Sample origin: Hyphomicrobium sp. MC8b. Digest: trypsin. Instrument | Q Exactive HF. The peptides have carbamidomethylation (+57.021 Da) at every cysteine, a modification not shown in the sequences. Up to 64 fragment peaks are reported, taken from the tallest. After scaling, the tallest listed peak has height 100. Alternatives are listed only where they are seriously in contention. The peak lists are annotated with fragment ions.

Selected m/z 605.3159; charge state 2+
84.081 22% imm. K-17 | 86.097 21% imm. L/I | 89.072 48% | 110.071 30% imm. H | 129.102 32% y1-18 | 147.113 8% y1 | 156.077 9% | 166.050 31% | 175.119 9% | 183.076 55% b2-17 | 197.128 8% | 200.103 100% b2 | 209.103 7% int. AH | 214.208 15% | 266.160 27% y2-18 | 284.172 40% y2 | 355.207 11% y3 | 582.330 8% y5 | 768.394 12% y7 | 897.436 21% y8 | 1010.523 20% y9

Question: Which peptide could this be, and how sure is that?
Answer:
- AQLEADNLAHK: 99%

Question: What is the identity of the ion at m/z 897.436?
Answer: Ion: y8. m/z: 897.436. Corresponds to the last 8 residues (EADNLAHK), charge 1+.

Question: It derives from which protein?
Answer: Large ribosomal subunit protein bL9 (rplI, A0A1I7NWD2, Hyphomicrobium facile), residues 52 to 62 (shared; other genes: 1).

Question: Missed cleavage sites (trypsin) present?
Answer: Zero.